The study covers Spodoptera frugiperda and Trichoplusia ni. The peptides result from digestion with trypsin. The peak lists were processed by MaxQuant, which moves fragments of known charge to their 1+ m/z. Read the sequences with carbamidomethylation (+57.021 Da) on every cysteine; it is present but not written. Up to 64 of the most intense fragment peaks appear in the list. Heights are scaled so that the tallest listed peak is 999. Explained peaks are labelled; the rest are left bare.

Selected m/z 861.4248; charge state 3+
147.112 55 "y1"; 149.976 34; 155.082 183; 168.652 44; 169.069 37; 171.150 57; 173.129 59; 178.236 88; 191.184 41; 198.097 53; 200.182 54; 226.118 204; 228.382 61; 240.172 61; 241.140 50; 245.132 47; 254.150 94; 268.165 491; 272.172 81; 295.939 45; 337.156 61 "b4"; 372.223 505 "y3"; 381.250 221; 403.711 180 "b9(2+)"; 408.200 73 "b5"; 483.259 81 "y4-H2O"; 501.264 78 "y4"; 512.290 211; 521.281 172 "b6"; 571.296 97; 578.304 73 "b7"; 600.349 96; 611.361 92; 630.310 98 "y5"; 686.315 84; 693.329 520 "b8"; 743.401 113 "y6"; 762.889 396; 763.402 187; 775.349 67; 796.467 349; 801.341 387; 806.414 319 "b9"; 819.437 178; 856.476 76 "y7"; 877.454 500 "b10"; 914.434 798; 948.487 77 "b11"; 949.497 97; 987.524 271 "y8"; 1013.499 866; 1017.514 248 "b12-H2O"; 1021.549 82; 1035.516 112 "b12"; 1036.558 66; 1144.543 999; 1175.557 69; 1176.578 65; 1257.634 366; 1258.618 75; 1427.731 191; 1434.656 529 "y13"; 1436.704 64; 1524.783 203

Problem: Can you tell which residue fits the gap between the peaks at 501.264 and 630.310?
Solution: For a gap of 129.046, the match is glutamate (E), with residue mass 129.043.

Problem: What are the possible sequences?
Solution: HGAAALGN(deam)LAASLGDSGMMLLEEPQK - 99%